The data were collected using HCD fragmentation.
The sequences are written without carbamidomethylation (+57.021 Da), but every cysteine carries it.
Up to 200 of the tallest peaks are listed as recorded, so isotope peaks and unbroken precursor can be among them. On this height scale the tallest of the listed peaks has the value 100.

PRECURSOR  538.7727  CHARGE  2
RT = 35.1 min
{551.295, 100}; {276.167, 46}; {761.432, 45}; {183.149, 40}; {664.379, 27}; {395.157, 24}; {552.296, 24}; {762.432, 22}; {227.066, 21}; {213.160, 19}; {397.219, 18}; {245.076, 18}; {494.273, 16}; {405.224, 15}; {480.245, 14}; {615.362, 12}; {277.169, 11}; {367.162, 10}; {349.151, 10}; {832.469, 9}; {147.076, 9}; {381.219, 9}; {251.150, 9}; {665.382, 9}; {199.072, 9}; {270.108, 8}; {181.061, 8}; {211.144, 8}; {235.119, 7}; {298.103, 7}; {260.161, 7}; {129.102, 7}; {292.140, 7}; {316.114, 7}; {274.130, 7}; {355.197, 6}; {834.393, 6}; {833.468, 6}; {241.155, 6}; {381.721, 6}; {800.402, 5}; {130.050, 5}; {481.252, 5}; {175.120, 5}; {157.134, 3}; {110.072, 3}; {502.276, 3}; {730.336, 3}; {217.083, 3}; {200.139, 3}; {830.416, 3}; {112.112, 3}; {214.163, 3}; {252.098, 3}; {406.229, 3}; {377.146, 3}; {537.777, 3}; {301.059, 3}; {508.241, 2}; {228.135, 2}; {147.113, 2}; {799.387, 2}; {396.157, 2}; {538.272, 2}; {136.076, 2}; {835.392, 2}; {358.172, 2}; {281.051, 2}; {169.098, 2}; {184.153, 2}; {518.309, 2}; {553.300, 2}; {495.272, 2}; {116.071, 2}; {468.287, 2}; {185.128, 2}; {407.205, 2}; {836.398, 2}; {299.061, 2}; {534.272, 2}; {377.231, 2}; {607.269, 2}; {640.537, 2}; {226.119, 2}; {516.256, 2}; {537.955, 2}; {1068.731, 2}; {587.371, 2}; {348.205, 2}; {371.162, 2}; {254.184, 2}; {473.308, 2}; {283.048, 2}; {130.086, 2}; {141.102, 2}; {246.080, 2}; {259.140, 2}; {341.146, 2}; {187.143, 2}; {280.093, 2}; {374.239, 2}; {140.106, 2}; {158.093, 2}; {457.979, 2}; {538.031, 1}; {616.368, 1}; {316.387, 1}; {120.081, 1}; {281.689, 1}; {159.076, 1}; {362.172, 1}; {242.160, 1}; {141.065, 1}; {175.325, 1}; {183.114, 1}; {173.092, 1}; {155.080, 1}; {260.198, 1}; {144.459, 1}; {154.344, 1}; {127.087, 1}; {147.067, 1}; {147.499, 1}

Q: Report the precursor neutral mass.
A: By the relation M = (m/z − 1.00728) × 2, M is 1075.531 Da.

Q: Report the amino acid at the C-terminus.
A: Q = glutamine.

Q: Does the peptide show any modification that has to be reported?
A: None to report.

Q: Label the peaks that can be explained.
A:
- y1, 147.076
- y2, 260.161
- y3, 397.219
- y4, 494.273
- y5, 551.295
- y6, 664.379
- y7, 761.432
- y7²⁺, 381.219
- y8, 832.469
- b2, 245.076
- b3, 316.114
- y1-NH3, 130.050
- y5-NH3, 534.272
- b2-H2O, 227.066
- b3-H2O, 298.103
- b4-H2O, 395.157
- b5-H2O, 508.241
- a2, 217.083
- internal GP-CO, 127.087
- internal AP-CO, 141.102
- internal GP, 155.080
- internal AP, 169.098
- internal PI-CO, 183.149
- internal PI, 211.144
- internal PH, 235.119
- internal HL, 251.150
- internal GPH, 292.140
- internal PHL, 348.205
- internal IGPH, 405.224
- internal PIGPH, 502.276
- internal PIGPHL, 615.362
- immonium H, 110.072
- internal PI-CO isotope, 184.153
- b2 isotope, 246.080
- y7²⁺ isotope, 381.721
- b4-H2O isotope, 396.157
- internal IGPH isotope, 406.229
- y4 isotope, 495.272
- y5 isotope, 552.296
- y5 2nd isotope, 553.300
- internal PIGPHL isotope, 616.368
- y6 isotope, 665.382
- y7 isotope, 762.432
- y8 isotope, 833.468

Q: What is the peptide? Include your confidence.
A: EDAPIGPHLQ (very high, 99%)

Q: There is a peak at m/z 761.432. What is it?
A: You are looking at y7 at m/z 761.432, which corresponds to the last 7 residues (PIGPHLQ), charge 1+.

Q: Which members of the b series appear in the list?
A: b2 and b3.